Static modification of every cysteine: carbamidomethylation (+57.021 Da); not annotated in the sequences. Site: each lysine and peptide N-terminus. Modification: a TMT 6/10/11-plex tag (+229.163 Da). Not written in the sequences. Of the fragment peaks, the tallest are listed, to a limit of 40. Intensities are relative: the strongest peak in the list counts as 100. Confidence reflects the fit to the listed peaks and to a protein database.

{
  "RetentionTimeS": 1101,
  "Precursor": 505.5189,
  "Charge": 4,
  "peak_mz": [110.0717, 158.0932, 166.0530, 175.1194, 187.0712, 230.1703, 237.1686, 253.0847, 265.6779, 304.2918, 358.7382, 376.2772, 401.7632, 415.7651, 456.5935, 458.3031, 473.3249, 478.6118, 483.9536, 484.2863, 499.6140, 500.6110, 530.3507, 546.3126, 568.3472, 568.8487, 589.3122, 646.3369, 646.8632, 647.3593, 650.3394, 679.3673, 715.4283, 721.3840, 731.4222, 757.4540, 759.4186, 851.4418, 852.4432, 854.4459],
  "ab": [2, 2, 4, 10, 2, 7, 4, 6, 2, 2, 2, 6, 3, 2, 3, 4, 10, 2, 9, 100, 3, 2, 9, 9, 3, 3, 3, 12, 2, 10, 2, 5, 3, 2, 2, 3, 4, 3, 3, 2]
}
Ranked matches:
1. SQGSGLSSGGAGEGQGPK | 0.90
Calculated monoisotopic mass: 2018.0434 Da; Error: +1.5 ppm; Share of listed intensity explained: 23%; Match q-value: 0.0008; Residues whose order the peaks leave open: S1-S4, S7-E13, G14-Q15
Ion assignments: 230.1703 intact tag, 237.1686 y2 2+, 265.6779 y3 2+, 376.2772 y1, 473.3249 y2, 530.3507 y3, 589.3122 b4, 646.3369 b5, 715.4283 y5, 731.4222 a6, 759.4186 b6

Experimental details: This one is from Rattus norvegicus. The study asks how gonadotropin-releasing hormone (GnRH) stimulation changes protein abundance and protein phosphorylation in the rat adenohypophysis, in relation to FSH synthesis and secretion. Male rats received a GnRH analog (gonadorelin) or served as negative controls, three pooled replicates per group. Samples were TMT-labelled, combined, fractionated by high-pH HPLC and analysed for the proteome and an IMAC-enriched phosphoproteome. The sample: material: adenohypophysis; multiplexed conditions: negative control and GnRH (gonadorelin) treated. Digestion was done with trypsin. Precursors were fragmented using HCD; instrument: Q Exactive HF.